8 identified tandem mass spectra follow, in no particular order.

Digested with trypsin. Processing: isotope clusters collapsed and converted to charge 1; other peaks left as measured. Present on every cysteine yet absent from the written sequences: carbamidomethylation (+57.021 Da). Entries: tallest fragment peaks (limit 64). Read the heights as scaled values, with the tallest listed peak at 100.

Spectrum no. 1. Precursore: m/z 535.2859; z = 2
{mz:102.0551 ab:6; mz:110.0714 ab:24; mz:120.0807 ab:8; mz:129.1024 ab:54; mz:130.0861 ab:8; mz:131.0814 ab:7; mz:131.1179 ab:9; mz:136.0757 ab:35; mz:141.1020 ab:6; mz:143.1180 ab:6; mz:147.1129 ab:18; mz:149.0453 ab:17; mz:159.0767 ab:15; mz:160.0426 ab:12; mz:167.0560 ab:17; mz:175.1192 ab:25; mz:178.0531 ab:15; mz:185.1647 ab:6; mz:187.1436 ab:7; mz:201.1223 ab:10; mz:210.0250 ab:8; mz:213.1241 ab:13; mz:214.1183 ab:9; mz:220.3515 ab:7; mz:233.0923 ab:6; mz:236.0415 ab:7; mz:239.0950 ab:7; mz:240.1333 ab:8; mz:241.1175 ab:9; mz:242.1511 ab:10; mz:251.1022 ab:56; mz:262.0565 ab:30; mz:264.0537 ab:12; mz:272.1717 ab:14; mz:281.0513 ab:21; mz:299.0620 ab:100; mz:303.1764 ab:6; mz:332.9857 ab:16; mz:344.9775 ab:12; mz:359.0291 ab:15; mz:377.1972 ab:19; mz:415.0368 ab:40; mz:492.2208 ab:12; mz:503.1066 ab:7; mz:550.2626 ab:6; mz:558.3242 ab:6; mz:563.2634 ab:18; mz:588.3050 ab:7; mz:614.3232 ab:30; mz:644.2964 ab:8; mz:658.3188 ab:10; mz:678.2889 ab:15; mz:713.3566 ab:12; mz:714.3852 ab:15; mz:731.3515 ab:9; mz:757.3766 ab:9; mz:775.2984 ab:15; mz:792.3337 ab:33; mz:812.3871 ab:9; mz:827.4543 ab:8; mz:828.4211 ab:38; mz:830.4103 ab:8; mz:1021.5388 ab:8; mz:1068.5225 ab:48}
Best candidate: LQAVQEEPR (90%)
Error: +0.8 ppm
Cleavages seen: 5 of 8
Order taken from the database: L1-Q2, Q5-E7
Peaks accounted for:
ion	m/z
y7+	828.4211
y1+	175.1192
y2+	272.1717
y5+	658.3188
b2+	242.1511
y6+	757.3766
imm. E	102.0551

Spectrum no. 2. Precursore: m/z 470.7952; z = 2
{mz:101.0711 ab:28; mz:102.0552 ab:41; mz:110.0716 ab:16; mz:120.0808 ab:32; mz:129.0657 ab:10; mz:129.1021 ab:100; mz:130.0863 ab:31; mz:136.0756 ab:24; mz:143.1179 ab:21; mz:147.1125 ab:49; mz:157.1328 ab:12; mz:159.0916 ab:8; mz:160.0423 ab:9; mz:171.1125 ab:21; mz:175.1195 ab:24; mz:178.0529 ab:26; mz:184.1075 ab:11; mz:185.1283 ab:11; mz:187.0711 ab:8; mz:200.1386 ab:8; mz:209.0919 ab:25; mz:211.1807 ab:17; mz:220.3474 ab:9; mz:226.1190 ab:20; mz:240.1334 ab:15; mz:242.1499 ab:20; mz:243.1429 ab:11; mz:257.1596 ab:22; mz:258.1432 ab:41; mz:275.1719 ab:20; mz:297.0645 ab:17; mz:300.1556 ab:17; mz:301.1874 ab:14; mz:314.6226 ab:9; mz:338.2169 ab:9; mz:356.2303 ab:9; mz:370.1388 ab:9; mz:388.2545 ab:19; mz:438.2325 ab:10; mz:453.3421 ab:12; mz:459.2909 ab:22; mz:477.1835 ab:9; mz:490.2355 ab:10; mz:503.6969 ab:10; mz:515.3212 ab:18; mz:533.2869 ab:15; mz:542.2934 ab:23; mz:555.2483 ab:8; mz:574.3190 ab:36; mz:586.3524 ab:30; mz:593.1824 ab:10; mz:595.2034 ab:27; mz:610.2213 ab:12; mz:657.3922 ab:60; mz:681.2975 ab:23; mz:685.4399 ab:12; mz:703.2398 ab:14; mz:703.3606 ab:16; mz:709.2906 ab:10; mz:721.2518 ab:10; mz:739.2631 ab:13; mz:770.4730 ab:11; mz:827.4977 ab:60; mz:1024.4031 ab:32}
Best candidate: LGLAATLGPK (99%)
Error: +0.6 ppm
Cleavages seen: 7 of 9
Order taken from the database: T6-L7, G8-P9
Peaks accounted for:
ion	m/z
y1-H2O+	129.1021
y7+	657.3922
y9+	827.4977
y1+	147.1125
y1-NH3+	130.0863
y6+	586.3524
a2+	143.1179
b2+	171.1125
int. GLA	242.1499
y5+	515.3212
y3+	301.1874
y8+	770.4730

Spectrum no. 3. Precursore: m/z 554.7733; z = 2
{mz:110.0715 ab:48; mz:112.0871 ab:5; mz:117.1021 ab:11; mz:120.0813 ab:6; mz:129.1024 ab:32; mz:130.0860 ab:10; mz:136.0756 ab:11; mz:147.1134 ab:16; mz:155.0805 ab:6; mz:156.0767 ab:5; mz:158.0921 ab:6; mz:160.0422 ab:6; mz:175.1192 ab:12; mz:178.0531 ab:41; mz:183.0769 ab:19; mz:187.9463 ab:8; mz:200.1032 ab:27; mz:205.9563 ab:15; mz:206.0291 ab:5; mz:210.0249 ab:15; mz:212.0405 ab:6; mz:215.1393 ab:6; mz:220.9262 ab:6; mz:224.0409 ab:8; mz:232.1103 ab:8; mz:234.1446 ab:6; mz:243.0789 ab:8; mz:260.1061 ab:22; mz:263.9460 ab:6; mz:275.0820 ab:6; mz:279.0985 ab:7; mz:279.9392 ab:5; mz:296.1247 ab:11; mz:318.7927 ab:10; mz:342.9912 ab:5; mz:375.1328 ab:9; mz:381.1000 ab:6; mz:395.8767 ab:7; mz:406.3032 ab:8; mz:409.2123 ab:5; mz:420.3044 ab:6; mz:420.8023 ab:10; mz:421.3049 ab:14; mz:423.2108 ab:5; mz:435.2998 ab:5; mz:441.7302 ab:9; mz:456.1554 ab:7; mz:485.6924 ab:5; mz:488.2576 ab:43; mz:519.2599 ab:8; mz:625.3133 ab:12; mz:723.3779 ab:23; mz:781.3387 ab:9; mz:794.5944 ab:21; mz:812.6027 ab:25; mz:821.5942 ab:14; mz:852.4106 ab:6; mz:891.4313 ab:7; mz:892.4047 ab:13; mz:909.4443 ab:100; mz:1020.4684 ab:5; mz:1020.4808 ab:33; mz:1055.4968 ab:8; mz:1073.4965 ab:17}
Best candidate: AQGEADRFSK (99%)
Error: +1.0 ppm
Cleavages seen: 5 of 9
Order taken from the database: G3-E4, A5-F8
Peaks accounted for:
ion	m/z
y8+	909.4443
y1-H2O+	129.1024
b2+	200.1032
y6+	723.3779
b2-NH3+	183.0769
y1+	147.1134
y1-NH3+	130.0860
y9++	519.2599
y8-H2O+	891.4313
y2+	234.1446
imm. F	120.0813
y9-NH3+	1020.4684
imm. R-NH3	112.0871

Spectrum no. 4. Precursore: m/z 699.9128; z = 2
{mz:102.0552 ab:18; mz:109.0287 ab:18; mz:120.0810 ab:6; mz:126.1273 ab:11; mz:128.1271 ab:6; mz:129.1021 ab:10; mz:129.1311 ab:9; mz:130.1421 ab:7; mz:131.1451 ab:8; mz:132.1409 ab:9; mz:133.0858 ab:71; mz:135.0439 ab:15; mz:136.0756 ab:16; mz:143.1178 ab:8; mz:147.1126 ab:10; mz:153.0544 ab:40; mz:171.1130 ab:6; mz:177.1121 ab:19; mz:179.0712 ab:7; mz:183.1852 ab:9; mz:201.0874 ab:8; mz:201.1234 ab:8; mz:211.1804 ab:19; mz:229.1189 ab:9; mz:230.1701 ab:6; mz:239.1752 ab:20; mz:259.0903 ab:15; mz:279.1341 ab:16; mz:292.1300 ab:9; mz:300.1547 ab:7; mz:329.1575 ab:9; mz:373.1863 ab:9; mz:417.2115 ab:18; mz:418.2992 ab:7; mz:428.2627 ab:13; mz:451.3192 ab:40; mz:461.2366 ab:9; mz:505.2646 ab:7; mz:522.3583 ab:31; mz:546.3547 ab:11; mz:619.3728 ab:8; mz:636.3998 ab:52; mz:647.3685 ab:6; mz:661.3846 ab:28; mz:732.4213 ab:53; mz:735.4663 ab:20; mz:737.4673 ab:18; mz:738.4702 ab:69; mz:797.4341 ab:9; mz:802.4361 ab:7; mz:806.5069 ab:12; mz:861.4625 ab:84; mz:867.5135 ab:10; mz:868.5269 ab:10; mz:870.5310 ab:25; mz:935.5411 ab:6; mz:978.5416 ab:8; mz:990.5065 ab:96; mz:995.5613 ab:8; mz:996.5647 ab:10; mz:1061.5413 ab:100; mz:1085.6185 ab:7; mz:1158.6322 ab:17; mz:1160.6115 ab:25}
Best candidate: LSLTNPVIATLEK (90%)
Error: -1.4 ppm
Cleavages seen: 4 of 12
Order taken from the database: L1-S2, T4-N5, P6-E12
Peaks accounted for:
ion	m/z
y8+	870.5310
imm. E	102.0552
y1-H2O+	129.1021
y1+	147.1126
b2+	201.1234
y10+	1085.6185

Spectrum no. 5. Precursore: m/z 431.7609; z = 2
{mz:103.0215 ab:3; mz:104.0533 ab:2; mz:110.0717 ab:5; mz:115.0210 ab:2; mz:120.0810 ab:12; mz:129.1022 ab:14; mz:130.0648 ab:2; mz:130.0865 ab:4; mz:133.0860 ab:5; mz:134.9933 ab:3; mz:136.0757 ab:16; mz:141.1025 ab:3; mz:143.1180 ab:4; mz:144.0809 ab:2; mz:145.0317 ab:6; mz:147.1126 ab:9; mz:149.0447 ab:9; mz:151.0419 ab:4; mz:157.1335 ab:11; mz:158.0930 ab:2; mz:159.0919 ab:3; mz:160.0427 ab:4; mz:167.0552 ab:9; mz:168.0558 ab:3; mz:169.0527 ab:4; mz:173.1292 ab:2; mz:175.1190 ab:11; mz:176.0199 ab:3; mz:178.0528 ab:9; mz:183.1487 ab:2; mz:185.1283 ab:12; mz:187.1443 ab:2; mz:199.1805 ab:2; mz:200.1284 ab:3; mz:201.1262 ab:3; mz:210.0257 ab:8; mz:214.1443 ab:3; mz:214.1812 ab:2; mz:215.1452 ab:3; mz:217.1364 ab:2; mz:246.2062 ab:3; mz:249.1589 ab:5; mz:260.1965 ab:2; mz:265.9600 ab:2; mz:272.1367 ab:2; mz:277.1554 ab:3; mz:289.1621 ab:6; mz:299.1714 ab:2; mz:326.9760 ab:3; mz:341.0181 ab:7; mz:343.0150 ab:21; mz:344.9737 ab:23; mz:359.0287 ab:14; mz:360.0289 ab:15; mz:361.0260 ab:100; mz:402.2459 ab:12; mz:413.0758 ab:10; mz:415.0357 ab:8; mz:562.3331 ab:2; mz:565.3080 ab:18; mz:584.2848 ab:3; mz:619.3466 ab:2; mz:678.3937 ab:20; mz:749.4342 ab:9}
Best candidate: LALYLGGR (99%)
Error: +0.0 ppm
Cleavages seen: 6 of 7
Order taken from the database: none
Peaks accounted for:
ion	m/z
y6+	678.3937
y5+	565.3080
imm. Y	136.0757
y4+	402.2459
b2+	185.1283
a2+	157.1335
y1+	175.1190
y7+	749.4342
y3+	289.1621
y1-NH3+	158.0930
y3-NH3+	272.1367

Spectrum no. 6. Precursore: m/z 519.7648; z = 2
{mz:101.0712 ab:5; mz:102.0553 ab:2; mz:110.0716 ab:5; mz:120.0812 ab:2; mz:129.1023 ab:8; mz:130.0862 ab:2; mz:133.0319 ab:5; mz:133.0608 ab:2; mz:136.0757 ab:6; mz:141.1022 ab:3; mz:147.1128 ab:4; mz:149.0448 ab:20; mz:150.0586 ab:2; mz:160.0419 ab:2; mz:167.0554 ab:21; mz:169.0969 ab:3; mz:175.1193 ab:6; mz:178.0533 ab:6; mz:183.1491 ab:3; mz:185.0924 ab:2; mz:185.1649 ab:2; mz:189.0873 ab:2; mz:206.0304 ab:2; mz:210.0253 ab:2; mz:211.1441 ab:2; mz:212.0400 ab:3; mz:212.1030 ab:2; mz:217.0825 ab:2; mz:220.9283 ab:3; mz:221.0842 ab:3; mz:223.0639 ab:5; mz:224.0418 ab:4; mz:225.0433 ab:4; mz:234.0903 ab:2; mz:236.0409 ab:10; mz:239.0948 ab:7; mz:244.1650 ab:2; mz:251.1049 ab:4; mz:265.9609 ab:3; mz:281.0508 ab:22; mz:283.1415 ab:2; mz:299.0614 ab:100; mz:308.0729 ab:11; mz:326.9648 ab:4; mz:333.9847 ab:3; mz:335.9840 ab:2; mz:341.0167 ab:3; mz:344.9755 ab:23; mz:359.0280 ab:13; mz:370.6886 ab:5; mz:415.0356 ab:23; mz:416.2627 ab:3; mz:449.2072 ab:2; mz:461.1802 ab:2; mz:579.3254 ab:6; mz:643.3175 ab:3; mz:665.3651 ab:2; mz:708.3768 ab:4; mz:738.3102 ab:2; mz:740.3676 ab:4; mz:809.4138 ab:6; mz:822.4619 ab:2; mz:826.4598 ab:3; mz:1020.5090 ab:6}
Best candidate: QTTEYLQR (90%)
Error: +0.8 ppm
Cleavages seen: 4 of 7
Order taken from the database: Q1-T2, T3-E4, L6-Q7
Peaks accounted for:
ion	m/z
y6+	809.4138
imm. Y	136.0757
y4+	579.3254
y1+	175.1193
a1+	101.0712
y3+	416.2627
imm. E	102.0553
b2-H2O+	212.1030

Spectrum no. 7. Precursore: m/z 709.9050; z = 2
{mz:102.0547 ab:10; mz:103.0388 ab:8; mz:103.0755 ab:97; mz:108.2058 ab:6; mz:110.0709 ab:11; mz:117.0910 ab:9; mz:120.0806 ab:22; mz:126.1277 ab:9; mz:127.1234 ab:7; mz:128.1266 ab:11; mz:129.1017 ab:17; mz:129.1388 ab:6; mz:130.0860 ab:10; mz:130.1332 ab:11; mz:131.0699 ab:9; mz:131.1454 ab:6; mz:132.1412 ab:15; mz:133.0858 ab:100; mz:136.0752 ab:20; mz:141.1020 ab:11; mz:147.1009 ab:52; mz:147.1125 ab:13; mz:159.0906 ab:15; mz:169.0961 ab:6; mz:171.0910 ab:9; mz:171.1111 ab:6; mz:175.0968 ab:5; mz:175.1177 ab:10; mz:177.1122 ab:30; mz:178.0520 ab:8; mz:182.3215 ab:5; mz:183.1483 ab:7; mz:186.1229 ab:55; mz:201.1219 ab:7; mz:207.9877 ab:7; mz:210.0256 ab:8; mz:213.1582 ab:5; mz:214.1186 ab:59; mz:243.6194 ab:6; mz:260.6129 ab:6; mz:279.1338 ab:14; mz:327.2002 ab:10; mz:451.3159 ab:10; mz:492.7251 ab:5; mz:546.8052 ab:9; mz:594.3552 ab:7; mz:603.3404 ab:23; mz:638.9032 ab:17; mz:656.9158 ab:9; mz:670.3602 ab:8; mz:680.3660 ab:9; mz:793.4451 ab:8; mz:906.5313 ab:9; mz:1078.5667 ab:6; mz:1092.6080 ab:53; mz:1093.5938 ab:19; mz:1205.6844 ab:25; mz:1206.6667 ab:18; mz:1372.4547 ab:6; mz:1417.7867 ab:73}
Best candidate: NVIGEILTRFEK (99%)
Error: +1.8 ppm
Cleavages seen: 6 of 11
Order taken from the database: N1-V2, G4-E5, T8-E11
Peaks accounted for:
ion	m/z
b2+	214.1186
a2+	186.1229
y9+	1092.6080
y10+	1205.6844
y10++	603.3404
imm. F	120.0806
y1-H2O+	129.1017
y1+	147.1125
imm. E	102.0547
b3+	327.2002
y1-NH3+	130.0860
y7+	906.5313
y9++	546.8052
y5+	680.3660
y6+	793.4451

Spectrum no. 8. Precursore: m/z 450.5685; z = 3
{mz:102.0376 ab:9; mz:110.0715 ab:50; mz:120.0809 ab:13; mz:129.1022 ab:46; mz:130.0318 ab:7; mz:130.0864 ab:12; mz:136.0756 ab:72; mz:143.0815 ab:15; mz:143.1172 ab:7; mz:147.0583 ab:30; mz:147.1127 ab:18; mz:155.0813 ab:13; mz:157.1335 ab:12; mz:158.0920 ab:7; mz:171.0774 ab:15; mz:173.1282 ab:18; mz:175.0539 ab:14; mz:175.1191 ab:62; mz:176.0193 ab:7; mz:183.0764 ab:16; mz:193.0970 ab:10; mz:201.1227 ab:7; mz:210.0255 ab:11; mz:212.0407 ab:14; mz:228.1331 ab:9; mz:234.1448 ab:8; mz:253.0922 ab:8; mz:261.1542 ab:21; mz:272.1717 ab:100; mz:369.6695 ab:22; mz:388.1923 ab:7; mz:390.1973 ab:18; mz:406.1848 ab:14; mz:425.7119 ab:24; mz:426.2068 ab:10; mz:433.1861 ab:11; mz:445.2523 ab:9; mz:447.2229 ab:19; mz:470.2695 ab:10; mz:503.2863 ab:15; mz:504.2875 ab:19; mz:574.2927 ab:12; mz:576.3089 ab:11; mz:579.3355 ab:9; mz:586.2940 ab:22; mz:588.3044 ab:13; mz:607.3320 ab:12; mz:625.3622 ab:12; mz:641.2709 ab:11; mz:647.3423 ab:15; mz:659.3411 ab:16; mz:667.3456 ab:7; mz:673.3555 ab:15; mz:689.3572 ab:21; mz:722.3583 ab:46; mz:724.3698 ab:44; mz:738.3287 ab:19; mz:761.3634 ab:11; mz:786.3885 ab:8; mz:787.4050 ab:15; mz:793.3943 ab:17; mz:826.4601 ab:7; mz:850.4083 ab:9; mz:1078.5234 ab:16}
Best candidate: ARIEHDAGLDPR (99%)
Error: -0.8 ppm
Cleavages seen: 7 of 11
Order taken from the database: A1-E4, L9-D10
Peaks accounted for:
ion	m/z
y2+	272.1717
y1+	175.1191
imm. H	110.0715
b6+	722.3583
b8++	425.7119
b7+	793.3943
b10+	1078.5234
b5+	607.3320
b4+	470.2695
b8+	850.4083
a5+	579.3355
y1-NH3+	158.0920
b7-H2O++	388.1923